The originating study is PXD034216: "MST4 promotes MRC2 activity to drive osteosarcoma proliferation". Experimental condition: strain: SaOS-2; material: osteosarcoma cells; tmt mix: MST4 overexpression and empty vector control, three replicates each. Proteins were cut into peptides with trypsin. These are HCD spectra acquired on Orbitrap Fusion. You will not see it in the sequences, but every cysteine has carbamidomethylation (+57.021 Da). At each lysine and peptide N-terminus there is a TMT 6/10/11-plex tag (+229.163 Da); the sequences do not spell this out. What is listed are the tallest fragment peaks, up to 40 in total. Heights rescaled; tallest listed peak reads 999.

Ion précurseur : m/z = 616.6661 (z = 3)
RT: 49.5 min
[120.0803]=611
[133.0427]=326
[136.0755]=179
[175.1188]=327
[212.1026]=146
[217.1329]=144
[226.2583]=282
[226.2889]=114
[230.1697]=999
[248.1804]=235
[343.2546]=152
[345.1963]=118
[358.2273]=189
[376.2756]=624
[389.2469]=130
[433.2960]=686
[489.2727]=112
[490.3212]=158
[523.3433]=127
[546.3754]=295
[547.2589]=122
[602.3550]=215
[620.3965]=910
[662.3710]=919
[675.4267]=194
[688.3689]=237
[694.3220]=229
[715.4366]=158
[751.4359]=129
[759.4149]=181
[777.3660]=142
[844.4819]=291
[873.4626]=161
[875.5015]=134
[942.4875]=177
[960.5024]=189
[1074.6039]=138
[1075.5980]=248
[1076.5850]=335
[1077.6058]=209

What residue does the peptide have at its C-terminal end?
Lysine, symbol K.

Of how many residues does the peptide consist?
It contains 12 residues.

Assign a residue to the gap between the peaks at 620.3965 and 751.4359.
Gap 131.0394: methionine (M), residue mass 131.0405.

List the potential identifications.
IFGDPNSHMPFK - 99%

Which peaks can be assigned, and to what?
230.1697: intact tag
662.3710: b4
620.3965: y3
376.2756: y1
120.0803: imm. F
960.5024: b7
942.4875: b7-18
873.4626: b6
490.3212: b2
343.2546: b1
751.4359: y4
523.3433: y2

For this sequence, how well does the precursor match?
A theoretical m/z of 616.6675 puts the error at -2.2 ppm.